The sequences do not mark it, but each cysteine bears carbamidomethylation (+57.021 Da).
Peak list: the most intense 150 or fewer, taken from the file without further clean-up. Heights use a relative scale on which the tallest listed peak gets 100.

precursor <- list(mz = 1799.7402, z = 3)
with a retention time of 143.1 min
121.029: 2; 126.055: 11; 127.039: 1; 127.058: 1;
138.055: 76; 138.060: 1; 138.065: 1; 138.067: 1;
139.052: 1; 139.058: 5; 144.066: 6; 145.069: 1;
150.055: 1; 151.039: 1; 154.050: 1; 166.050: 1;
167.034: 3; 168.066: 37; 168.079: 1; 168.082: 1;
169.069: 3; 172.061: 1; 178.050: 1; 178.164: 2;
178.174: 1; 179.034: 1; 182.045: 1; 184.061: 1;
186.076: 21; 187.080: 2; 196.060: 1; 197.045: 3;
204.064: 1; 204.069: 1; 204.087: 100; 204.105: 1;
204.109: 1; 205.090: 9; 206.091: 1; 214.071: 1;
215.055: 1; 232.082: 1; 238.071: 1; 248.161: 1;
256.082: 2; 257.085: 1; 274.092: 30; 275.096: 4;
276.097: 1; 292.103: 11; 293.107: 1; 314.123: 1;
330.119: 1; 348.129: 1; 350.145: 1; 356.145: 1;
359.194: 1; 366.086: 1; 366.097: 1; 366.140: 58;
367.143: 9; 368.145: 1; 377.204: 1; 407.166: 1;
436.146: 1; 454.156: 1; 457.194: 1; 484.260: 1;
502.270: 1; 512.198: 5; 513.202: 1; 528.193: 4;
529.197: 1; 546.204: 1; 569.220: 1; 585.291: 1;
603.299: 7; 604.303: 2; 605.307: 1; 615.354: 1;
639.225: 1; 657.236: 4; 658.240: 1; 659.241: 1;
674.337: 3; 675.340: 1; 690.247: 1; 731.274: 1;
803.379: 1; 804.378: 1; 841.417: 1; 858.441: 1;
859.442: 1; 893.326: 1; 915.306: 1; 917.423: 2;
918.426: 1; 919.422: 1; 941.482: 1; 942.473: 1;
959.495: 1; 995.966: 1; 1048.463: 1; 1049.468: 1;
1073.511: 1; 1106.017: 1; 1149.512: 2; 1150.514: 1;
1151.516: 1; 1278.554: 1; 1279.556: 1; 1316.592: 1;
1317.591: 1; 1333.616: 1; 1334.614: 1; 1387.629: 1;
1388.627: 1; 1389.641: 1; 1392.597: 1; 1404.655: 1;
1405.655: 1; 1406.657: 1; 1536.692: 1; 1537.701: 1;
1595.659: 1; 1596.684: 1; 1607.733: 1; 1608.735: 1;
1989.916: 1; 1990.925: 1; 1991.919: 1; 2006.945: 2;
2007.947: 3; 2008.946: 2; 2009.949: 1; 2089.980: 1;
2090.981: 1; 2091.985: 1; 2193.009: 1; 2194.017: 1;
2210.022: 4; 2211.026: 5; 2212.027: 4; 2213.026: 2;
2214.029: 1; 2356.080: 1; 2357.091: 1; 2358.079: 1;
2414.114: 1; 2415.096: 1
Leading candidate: AVISMLNETMNEAPEETK plus an N-glycan near 3389 Da; its composition is open, taking the precursor as the M+1 isotope peak
How sure: 90%
Competing matches: none
Precursor neutral mass: 5396.199 Da
Ion assignments: 138.055 oxonium HexNAc fragment | 144.066 oxonium HexNAc fragment | 145.069 oxonium HexNAc fragment isotope | 168.066 oxonium HexNAc-2H2O | 169.069 oxonium HexNAc-2H2O isotope | 186.076 oxonium HexNAc-H2O | 187.080 oxonium HexNAc-H2O isotope | 204.087 oxonium HexNAc | 205.090 oxonium HexNAc isotope | 206.091 oxonium HexNAc 2nd isotope | 274.092 oxonium NeuAc-H2O | 275.096 oxonium NeuAc-H2O isotope | 276.097 oxonium NeuAc-H2O 2nd isotope | 292.103 oxonium NeuAc | 293.107 oxonium NeuAc isotope | 356.145 internal-PEE | 359.194 y3-H2O | 366.140 oxonium HexHexNAc | 367.143 oxonium HexHexNAc isotope | 368.145 oxonium HexHexNAc 2nd isotope | 457.194 internal-PEET | 512.198 oxonium HexHexNAcFuc | 513.202 oxonium HexHexNAcFuc isotope | 528.193 oxonium Hex2HexNAc | 529.197 oxonium Hex2HexNAc isotope | 603.299 y5 | 604.303 y5 isotope | 605.307 y5 2nd isotope | 657.236 oxonium HexHexNAcNeuAc | 658.240 oxonium HexHexNAcNeuAc isotope | 659.241 oxonium HexHexNAcNeuAc 2nd isotope | 674.337 y6 | 675.340 y6 isotope | 917.423 y8 | 918.426 y8 isotope | 919.422 y8 2nd isotope | 1048.463 y9 | 1049.468 y9 isotope | 1149.512 y10 | 1150.514 y10 isotope | 1151.516 y10 2nd isotope | 2006.945 Y0 | 2007.947 Y0 isotope | 2008.946 Y0 2nd isotope | 2009.949 Y0 3rd isotope | 2210.022 Y1 | 2211.026 Y1 isotope | 2212.027 Y1 2nd isotope | 2213.026 Y1 3rd isotope

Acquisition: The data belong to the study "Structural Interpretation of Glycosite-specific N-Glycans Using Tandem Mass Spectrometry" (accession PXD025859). The sample: organism: Mus musculus; material: brain; treatment: untreated; extract: C18 desalting, MAX then HILIC glycopeptide enrichment. Cleavage enzyme: trypsin. Instrument = Orbitrap Fusion Lumos; fragmentation = HCD.